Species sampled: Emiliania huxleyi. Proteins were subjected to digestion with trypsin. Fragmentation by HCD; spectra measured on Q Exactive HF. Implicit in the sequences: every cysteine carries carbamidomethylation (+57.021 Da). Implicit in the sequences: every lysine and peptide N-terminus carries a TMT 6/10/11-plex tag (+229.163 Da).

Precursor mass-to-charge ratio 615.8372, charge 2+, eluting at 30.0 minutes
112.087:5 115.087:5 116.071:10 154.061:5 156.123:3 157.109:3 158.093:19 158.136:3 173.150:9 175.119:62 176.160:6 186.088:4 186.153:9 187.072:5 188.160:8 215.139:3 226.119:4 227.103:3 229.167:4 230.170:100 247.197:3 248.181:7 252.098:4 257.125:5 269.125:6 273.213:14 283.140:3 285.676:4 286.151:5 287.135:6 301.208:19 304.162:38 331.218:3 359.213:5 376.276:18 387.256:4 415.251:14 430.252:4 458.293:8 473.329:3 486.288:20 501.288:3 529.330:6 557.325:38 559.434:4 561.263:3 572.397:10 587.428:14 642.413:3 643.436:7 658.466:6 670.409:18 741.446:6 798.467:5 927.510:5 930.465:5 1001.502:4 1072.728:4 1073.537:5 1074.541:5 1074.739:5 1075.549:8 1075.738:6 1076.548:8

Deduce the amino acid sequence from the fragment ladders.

The precursor ion at m/z 615.8372 carries charge 2+, so its neutral mass is 1229.660 Da.

From the C-terminus, the y series, with water plus one proton (19.018) as its origin:
y1 175.119: +156.101 = R
y2 304.162: +129.043 = E
y ion 561.263: +257.101 = a mass that would fit A + W, or C(+57.02) + P, or E + Q
y ion 930.465: +369.202 = a gap (residues unknown)
The gap from the last y ion to the whole peptide (MH+) is 300.20, which corresponds to A with the terminal +229.16

From a start of one proton (1.007), the b ions read from the N-terminal end:
b1 301.208: +300.201 = A with the terminal +229.16
b2 415.251: +114.043 = N
b3 486.288: +71.037 = A
b4 557.325: +71.037 = A
b5 670.409: +113.084 = L/I
b6 741.446: +71.037 = A
b7 798.467: +57.021 = G
b8 927.510: +129.043 = E
Remainder from the last b ion to MH+ minus water: 285.15 = a mass that would fit E + R, or V + W

Calculated mass 1229.657 Da; matched peptide ANAALAGEER. Caveat: nothing in these steps tells L from I.

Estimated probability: 99%
Interpreted peaks:
m/z 230.17: tag ion
m/z 175.12: y1
m/z 304.16: y2
m/z 557.33: b4
m/z 486.29: b3
m/z 301.21: b1
m/z 158.09: y1-NH3
m/z 670.41: b5
m/z 273.21: a1
m/z 415.25: b2
m/z 458.29: a3
m/z 287.14: y2-NH3
m/z 741.45: b6
m/z 529.33: a4
m/z 798.47: b7
m/z 927.51: b8
m/z 257.13: int(NAA)
m/z 112.09: immonium R-NH3
m/z 286.15: y2-H2O
m/z 930.47: y9
m/z 187.07: int(GE)
m/z 186.09: int(NA)
m/z 387.26: a2
m/z 561.26: y5
m/z 157.11: y1-H2O
m/z 642.41: a5